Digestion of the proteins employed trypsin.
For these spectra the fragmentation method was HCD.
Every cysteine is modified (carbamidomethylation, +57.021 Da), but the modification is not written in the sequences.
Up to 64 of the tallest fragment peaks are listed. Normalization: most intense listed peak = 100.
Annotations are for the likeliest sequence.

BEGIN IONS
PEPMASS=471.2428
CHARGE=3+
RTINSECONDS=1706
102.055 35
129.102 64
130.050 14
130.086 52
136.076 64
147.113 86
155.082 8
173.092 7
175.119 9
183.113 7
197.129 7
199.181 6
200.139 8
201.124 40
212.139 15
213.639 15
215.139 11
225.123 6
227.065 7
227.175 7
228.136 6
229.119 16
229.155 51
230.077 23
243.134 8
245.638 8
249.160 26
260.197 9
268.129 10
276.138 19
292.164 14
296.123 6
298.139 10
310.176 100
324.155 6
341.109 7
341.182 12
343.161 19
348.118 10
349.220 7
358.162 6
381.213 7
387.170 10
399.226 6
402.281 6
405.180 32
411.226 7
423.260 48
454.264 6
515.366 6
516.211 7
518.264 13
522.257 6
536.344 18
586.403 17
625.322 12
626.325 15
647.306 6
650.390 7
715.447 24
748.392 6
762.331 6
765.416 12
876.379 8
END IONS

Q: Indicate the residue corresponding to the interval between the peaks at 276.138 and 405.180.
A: A residue mass of 129.043, that of glutamate (E), matches the observed gap of 129.042.

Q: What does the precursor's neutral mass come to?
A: The value is 1410.707 Da, the product of (m/z − 1.00728) and 3.

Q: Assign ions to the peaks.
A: 147.113 = y1, 310.176 = y2, 423.260 = y3, 536.344 = y4, 650.390 = y5, 765.416 = y6, 276.138 = b2, 405.180 = b3, 518.264 = b4, 647.306 = b5, 324.155 = b5++, 762.331 = b6, 876.379 = b7, 129.102 = y1-H2O, 130.086 = y1-NH3, 292.164 = y2-H2O, 748.392 = y6-NH3, 212.139 = b2-CH4SO, 341.182 = b3-CH4SO, 387.170 = b3-H2O, 454.264 = b4-CH4SO, 199.181 = LL-CO internal, 200.139 = NL-CO internal, 215.139 = EL-CO internal, 225.123 = EL-H2O internal, 227.175 = LL internal, 228.136 = NL internal, 230.077 = DN internal, 243.134 = EL internal, 343.161 = DNL internal, 358.162 = LED internal, 102.055 = immonium E, 136.076 = immonium Y

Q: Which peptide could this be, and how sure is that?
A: M[+15.9949]KELEDNLLYK [very high]

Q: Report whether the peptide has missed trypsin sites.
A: 1 (after K2).